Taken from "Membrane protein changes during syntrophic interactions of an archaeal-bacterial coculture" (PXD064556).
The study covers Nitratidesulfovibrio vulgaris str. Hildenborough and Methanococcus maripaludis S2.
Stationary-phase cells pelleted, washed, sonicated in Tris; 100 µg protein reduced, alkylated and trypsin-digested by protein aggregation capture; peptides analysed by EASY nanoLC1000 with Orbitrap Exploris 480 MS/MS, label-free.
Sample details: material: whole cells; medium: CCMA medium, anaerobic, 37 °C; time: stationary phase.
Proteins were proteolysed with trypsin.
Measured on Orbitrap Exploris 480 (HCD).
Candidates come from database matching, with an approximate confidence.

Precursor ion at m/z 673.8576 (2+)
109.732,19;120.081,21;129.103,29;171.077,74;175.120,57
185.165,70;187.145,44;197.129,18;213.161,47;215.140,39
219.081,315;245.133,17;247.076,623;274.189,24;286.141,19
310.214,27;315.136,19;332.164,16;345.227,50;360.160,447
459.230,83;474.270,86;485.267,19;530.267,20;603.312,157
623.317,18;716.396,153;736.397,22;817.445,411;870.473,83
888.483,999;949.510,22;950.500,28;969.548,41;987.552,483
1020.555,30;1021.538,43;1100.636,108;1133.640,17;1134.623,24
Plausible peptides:
- DMLVATLEEAVR - 99%
Elemental formula: C57H99N15O20S; Monoisotopic mass: 1345.6912 Da; Mass error: +7.0 ppm; Bonds covered: 10 of 11; Measured neutral mass: 1345.701 Da
Marked peaks: 175.120 y1+, 185.165 int(LV-CO), 187.145 int(TL-CO), 197.129 int(TL-H2O), 213.161 int(LV), 215.140 int(TL), 219.081 a2+, 245.133 int(ML), 247.076 b2+, 274.189 y2+, 332.164 a3+, 345.227 y3+, 360.160 b3+, 459.230 b4+, 474.270 y4+, 530.267 b5+, 603.312 y5+, 716.396 y6+, 817.445 y7+, 870.473 y8-H2O+, 888.483 y8+, 969.548 y9-H2O+, 987.552 y9+, 1100.636 y10+